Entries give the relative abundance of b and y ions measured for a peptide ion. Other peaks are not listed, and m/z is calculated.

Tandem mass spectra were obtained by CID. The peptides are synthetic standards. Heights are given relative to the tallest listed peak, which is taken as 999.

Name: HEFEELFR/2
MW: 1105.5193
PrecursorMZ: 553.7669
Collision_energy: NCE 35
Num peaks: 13
175.119 30 y1
267.109 350 b2
322.187 40 y2
414.177 50 b3
435.271 100 y3
543.220 50 b4
564.314 100 y4
672.262 60 b5
693.357 190 y5
785.346 50 b6
840.425 999 y6
932.415 40 b7
969.468 400 y7

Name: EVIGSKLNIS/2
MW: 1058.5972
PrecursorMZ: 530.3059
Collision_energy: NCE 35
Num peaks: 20
219.134 220 y2
229.118 390 b2
333.177 51 y3
342.202 169 b3
364.221 68 b7²⁺
399.224 51 b4
416.250 999 y8²⁺
421.243 85 b8²⁺
446.261 119 y4
465.785 17 y9²⁺
477.785 999 b9²⁺
486.256 152 b5
574.356 356 y5
614.351 68 b6
661.388 186 y6
718.409 982 y7
727.435 85 b7
831.493 847 y8
841.478 288 b8
954.562 51 b9

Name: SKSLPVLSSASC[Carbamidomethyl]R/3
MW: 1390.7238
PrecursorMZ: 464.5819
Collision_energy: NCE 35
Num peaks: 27
175.119 80 y1
216.134 40 b2
247.113 40 y4²⁺
290.629 120 y5²⁺
303.166 80 b3
306.689 40 b6²⁺
334.145 519 y6²⁺
335.150 160 y2
363.231 400 b7²⁺
390.687 200 y7²⁺
406.747 519 b8²⁺
416.250 200 b4
422.182 999 y3
440.221 160 y8²⁺
450.263 400 b9²⁺
485.782 639 b10²⁺
488.748 80 y9²⁺
493.219 599 y4
529.298 200 b11²⁺
545.290 40 y10²⁺
580.251 440 y5
588.806 80 y11²⁺
609.313 40 b12²⁺
612.372 320 b6
667.283 440 y6
725.456 320 b7
812.488 80 b8

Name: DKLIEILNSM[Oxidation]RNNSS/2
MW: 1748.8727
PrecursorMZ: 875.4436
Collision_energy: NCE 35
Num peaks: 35
357.213 104 b3
406.172 26 y7²⁺
413.258 26 b7²⁺
421.168 39 y4
463.193 26 y8²⁺
470.297 169 b4
513.795 52 b9²⁺
519.735 39 y9²⁺
576.277 39 y10²⁺
577.269 169 y5
587.313 39 b10²⁺
599.340 156 b5
640.799 78 y11²⁺
665.363 91 b11²⁺
697.341 65 y12²⁺
712.424 337 b6
722.385 182 b12²⁺
724.304 195 y6
753.883 130 y13²⁺
779.406 571 b13²⁺
811.336 623 y7
817.930 714 y14²⁺
822.922 999 b14²⁺
825.508 519 b7
925.379 519 y8
939.551 117 b8
1026.583 78 b9
1038.463 454 y9
1151.547 337 y10
1173.618 78 b10
1280.590 389 y11
1329.719 104 b11
1393.674 182 y12
1443.762 39 b12
1506.758 65 y13

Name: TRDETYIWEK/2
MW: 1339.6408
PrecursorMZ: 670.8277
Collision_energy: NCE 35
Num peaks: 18
258.156 170 b2
276.155 120 y2
373.183 70 b3
462.235 380 y3
502.226 100 b4
533.254 70 b8²⁺
575.319 120 y4
597.775 40 b9²⁺
603.273 50 b5
620.304 20 y9²⁺
738.382 80 y5
766.337 280 b6
839.430 90 y6
879.421 999 b7
968.472 60 y7
1065.500 569 b8
1083.499 110 y8
1194.543 480 b9

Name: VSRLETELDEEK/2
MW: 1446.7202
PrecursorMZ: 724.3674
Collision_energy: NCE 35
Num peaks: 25
276.155 140 y2
343.209 100 b3
405.198 170 y3
408.217 30 b7²⁺
456.293 160 b4
464.759 10 b8²⁺
520.225 170 y4
522.272 50 b9²⁺
553.267 30 y9²⁺
585.336 310 b5
586.793 50 b10²⁺
631.317 50 y10²⁺
633.309 340 y5
651.315 60 b11²⁺
674.833 50 y11²⁺
686.383 60 b6
762.352 60 y6
815.426 480 b7
863.399 360 y7
928.510 350 b8
992.442 50 y8
1043.537 999 b9
1105.526 170 y9
1172.579 889 b10
1301.622 539 b11

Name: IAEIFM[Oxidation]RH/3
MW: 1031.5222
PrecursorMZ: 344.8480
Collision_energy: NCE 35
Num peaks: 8
156.077 20 y1
185.128 90 b2
314.171 10 b3
360.187 50 y5²⁺
424.708 659 y6²⁺
439.234 20 b7²⁺
459.213 10 y3
460.226 999 y7²⁺

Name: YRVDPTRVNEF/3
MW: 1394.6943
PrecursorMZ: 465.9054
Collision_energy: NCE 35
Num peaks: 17
166.086 170 y1
267.637 30 b4²⁺
295.129 40 y2
366.687 40 b6²⁺
383.198 30 y6²⁺
409.172 30 y3
419.240 10 b3
431.725 40 y7²⁺
444.738 180 b7²⁺
494.272 50 b8²⁺
508.240 20 y4
534.267 70 b4
551.294 200 b9²⁺
615.815 999 b10²⁺
616.823 679 y10²⁺
664.341 10 y5
765.389 20 y6

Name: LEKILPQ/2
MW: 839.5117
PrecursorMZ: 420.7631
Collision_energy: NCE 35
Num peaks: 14
147.076 70 y1
243.134 350 b2
244.129 799 y2
299.700 50 y5²⁺
347.729 30 b6²⁺
357.213 180 y3
364.221 120 y6²⁺
371.229 60 b3
470.297 100 y4
484.313 150 b4
597.397 629 b5
598.392 999 y5
694.450 70 b6
727.435 200 y6

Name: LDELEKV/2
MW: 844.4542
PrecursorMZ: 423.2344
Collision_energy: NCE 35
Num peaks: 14
229.118 629 b2
244.658 30 y4²⁺
246.181 150 y2
309.179 10 y5²⁺
358.161 230 b3
364.695 100 b6²⁺
366.692 20 y6²⁺
375.224 300 y3
471.245 100 b4
488.308 300 y4
600.288 240 b5
617.350 999 y5
728.383 270 b6
732.377 310 y6